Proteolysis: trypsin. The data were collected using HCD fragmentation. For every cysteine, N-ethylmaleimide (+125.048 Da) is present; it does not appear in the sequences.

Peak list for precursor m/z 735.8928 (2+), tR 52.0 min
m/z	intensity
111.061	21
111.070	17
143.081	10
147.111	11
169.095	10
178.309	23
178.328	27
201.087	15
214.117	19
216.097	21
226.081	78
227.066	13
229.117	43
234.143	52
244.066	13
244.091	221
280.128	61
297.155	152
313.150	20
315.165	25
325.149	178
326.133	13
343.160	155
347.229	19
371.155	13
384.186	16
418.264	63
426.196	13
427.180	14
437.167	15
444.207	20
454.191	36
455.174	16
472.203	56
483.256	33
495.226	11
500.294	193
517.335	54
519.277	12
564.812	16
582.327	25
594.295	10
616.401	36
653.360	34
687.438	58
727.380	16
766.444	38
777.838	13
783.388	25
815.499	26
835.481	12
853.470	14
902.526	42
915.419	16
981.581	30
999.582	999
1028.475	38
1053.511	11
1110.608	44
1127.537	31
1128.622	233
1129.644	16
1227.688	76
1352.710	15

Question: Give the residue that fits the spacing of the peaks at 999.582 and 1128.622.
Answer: gap=129.040; residue=glutamate (E); residue mass=129.043

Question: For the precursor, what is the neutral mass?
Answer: From (m/z − 1.00728) × 2 we get 1469.771 Da.

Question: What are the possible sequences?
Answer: ENVEPSQAVVALSK
Reliability: 0.99

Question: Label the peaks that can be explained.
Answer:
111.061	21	none
111.070	17	none
143.081	10	none
147.111	11	y_1
169.095	10	none
178.309	23	none
178.328	27	none
201.087	15	none
214.117	19	none
216.097	21	a_2
226.081	78	b_2-H2O
227.066	13	b_2-NH3
229.117	43	int(VE)
234.143	52	y_2
244.066	13	none
244.091	221	b_2
280.128	61	none
297.155	152	none
313.150	20	int(PSQ)
315.165	25	a_3
325.149	178	b_3-H2O
326.133	13	b_3-NH3
343.160	155	b_3
347.229	19	y_3
371.155	13	none
384.186	16	int(PSQA)
418.264	63	y_4
426.196	13	none
427.180	14	none
437.167	15	none
444.207	20	a_4
454.191	36	b_4-H2O
455.174	16	b_4-NH3
472.203	56	b_4
483.256	33	int(PSQAV)
495.226	11	none
500.294	193	y_10++
517.335	54	y_5
519.277	12	none
564.812	16	y_11++
582.327	25	int(PSQAVV)
594.295	10	none
616.401	36	y_6
653.360	34	none
687.438	58	y_7
727.380	16	prec-NH3++
766.444	38	none
777.838	13	none
783.388	25	none
815.499	26	y_8
835.481	12	none
853.470	14	none
902.526	42	y_9
915.419	16	none
981.581	30	y_10-H2O
999.582	999	y_10
1028.475	38	none
1053.511	11	b_10
1110.608	44	y_11-H2O
1127.537	31	none
1128.622	233	y_11
1129.644	16	none
1227.688	76	y_12
1352.710	15	none
Probably mixed in: AAAEVNMTYGLDSK (2+), giving b_2 143.081, b_3 214.117, y_5 519.277, y_7 783.388, y_9 1028.475, y_10 1127.537